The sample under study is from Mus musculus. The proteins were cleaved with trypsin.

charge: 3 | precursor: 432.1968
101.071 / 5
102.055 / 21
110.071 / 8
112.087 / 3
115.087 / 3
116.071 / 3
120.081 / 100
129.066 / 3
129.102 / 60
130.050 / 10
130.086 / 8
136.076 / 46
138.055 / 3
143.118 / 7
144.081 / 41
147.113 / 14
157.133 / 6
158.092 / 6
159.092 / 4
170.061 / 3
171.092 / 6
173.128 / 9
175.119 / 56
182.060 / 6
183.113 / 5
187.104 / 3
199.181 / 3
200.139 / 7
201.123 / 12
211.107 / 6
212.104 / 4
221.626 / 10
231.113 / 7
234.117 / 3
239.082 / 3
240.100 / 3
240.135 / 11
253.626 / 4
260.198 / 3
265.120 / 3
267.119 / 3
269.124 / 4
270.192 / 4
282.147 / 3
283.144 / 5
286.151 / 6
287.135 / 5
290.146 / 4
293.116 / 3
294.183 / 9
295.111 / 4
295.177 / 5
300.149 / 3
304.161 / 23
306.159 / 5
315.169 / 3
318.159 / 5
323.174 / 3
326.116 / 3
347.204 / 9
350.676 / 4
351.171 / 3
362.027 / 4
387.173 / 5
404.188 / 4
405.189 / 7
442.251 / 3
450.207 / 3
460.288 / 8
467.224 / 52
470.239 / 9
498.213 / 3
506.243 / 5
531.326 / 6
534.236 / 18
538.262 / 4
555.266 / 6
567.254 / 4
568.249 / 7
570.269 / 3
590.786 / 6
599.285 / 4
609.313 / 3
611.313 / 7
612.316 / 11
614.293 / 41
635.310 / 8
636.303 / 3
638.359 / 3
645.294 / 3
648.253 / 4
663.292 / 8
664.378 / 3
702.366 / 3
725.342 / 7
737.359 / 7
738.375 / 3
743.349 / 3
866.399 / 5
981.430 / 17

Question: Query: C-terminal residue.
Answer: Arginine [R].

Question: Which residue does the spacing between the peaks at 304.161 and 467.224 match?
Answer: They sit 163.063 apart, and that matches tyrosine (Y) (residue mass 163.063).

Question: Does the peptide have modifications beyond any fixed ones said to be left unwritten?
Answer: Yes, record oxidation on M3.

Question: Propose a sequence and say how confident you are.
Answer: {"EKM(ox)FEFYER": "confident, 99%"}

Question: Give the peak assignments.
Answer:
ion	m/z
a_1	102.055
imm(R-NH3)	112.087
imm(F)	120.081
imm(Y)	136.076
y_1-NH3	158.092
y_1	175.119
y_3^2+	234.117
b_2-H2O	240.135
int YE-CO	265.120
y_2-H2O	286.151
y_2-NH3	287.135
int YE	293.116
int M(ox)F	295.111
y_2	304.161
b_3-H2O	387.173
y_3	467.224
b_4-H2O	534.236
y_4	614.293